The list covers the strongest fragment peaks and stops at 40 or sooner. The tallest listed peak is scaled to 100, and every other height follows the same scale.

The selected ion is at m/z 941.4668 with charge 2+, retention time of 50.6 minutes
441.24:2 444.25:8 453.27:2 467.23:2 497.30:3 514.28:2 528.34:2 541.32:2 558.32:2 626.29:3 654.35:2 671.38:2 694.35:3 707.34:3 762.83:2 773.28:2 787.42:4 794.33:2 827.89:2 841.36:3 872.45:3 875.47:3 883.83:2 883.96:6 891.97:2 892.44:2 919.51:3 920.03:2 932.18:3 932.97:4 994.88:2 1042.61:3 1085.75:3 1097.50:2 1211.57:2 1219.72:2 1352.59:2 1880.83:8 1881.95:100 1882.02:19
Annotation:
1211.57,y11
883.96,y16²⁺
444.25,b4
671.38,b6 +NL
654.35,b6-NH3
707.34,b13-NH3²⁺
932.97,prec-NH3²⁺
First choice: DTKVNLDPEGVFDFSAK
Certainty: uncertain
Observed mass: 1880.919 Da

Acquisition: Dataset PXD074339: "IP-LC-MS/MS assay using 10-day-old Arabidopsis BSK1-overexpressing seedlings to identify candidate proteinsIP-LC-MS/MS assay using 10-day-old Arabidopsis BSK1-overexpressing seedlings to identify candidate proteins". The analysed material came from Arabidopsis thaliana. Conditions of this sample: material: seedlings; time: 10 days; extract: anti-GFP immunoprecipitation. enzyme=trypsin. The instrument was timsTOF Pro, and the fragmentation method was CID.